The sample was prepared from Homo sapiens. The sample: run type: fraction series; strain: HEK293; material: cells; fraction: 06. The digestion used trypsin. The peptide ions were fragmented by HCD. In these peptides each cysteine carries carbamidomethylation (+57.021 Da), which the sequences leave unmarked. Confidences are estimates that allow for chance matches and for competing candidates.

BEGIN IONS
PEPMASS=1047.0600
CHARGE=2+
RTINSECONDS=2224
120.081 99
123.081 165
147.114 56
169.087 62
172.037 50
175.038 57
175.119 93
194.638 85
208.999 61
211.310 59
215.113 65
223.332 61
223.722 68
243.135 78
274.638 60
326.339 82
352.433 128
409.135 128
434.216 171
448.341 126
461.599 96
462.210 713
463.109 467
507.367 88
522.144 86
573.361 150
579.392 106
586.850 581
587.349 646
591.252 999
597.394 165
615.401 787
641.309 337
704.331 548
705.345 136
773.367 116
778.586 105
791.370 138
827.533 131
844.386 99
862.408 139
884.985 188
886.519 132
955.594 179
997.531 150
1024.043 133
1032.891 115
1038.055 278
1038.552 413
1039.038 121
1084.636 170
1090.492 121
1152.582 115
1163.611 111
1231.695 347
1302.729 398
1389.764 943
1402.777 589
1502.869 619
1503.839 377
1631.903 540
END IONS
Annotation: immonium F (120.08), y1 (175.12), internal EL (243.14), a5 (434.22), b5 (462.21), b6 (591.25), b7 (704.33), b8-H2O (773.37), b8 (791.37), y7 (827.53), b9-H2O (844.39), b9 (862.41), y15++ (884.99), y8 (955.59), precursor-H2O++ (1038.06), precursor-NH3++ (1038.55), y9 (1084.64), y10 (1231.70), y11 (1302.73), y12 (1389.76), y13 (1502.87), y14 (1631.90)
Possible peptides:
1. [Gln->pyro-Glu]-QGGVHELSAFEQLVVELVR, 99%
Molecular formula: C94H149N25O29
Precursor mass error: +4.8 ppm
Explained intensity: 51%
Order not shown by the fragments: Q1-V4, L13-V18